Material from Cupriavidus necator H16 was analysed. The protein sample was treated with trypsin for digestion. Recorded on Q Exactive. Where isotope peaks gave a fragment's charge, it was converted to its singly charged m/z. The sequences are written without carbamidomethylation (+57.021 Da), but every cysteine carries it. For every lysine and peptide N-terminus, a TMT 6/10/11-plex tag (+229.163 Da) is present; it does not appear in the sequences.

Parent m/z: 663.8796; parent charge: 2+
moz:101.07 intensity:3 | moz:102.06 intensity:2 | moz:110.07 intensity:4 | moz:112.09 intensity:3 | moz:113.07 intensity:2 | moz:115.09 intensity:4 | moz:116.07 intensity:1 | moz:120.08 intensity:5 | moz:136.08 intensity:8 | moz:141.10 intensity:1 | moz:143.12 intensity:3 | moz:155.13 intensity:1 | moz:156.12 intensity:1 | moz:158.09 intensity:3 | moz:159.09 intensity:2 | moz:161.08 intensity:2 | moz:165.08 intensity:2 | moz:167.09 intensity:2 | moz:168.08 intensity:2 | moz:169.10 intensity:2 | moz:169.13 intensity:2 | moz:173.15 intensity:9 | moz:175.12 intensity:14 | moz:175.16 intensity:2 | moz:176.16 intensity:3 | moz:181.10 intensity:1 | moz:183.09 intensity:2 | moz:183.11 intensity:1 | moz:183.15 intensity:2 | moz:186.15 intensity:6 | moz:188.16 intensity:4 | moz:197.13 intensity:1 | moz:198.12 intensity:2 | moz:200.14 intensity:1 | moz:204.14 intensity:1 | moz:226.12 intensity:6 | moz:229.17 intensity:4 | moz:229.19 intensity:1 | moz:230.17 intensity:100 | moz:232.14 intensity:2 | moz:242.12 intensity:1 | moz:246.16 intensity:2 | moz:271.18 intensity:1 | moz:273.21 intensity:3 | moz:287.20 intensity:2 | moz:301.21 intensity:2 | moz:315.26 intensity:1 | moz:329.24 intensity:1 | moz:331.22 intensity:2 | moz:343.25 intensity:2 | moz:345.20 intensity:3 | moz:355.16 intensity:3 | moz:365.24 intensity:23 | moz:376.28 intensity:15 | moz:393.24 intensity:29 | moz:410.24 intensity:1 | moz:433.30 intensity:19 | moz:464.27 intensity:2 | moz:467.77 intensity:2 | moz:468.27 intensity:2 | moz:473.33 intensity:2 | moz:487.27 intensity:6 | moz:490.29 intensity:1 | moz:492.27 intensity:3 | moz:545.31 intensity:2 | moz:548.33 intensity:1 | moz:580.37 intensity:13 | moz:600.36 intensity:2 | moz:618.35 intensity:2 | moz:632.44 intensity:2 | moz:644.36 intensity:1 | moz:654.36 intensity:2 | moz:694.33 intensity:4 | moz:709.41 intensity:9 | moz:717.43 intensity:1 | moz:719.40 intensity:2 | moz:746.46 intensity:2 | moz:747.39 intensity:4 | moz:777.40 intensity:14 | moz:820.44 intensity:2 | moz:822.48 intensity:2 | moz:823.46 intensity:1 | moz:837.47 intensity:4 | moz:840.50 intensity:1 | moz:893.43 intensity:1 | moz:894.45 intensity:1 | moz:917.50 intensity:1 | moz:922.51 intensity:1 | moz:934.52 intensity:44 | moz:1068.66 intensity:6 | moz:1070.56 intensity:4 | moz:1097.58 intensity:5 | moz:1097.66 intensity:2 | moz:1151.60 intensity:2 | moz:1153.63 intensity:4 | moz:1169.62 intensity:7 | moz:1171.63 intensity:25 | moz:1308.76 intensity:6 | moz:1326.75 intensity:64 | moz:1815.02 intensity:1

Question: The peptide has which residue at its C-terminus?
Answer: Lysine, K.

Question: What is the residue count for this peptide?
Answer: Its length is 7 residues.

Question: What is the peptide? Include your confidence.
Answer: YPQEFGK (prob. 99%)

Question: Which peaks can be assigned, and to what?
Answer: [(101.07, "immonium Q"), (102.06, "immonium E"), (120.08, "immonium F"), (136.08, "immonium Y"), (230.17, "whole tag"), (355.16, "internal PQE"), (365.24, "a1"), (376.28, "y1"), (393.24, "b1"), (410.24, "y5-H2O²⁺"), (433.30, "y2"), (467.77, "y6²⁺"), (490.29, "b2"), (580.37, "y3"), (618.35, "b3"), (709.41, "y4"), (719.40, "a4"), (747.39, "b4"), (820.44, "y5-NH3"), (837.47, "y5"), (917.50, "y6-NH3"), (934.52, "y6"), (1326.75, "prec")]